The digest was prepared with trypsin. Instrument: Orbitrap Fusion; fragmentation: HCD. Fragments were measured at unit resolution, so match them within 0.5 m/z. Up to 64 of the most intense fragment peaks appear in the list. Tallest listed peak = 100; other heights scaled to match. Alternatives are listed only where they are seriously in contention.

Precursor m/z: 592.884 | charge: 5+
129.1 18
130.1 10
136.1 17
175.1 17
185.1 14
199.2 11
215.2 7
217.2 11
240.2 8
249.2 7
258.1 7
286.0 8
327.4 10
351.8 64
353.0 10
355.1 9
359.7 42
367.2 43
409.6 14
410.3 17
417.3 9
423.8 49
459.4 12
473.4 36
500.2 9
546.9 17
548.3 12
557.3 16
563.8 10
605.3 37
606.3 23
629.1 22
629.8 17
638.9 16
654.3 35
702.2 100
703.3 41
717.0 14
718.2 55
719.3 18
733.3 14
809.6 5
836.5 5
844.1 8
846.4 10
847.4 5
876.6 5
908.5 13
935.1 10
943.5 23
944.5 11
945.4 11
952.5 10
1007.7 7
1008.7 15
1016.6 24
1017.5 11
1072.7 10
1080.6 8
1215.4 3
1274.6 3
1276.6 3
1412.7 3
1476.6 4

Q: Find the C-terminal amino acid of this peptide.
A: R = arginine.

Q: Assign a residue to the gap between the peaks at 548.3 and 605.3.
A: The observed gap, 57.0, agrees with the residue mass of glycine (G), 57.0.

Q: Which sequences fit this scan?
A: {"M(ox)RHYEIVFM(ox)VHPDQSEQVPGMIER": "99%"}

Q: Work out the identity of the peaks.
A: 136.1: Y immonium | 175.1: y1 | 286.0: b2-H2O or y2-H2O | 351.8: y6++ | 367.2: b5++ | 417.3: y3 | 423.8: b6++ | 473.4: b7++ | 546.9: b8++ | 548.3: y4 | 605.3: y5 | 702.2: y6 | 703.3: y6 isotope | 733.3: b5 | 846.4: b6 | 847.4: b6 isotope | 908.5: b14++ | 935.1: y16++ | 945.4: b7 | 1007.7: b16-H2O++ | 1008.7: y17++ | 1016.6: b16++ | 1080.6: b17++

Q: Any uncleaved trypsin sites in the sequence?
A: The sequence shows 1: after R2.

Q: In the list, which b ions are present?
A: b5, b6, b7, b8, b14, b16 and b17.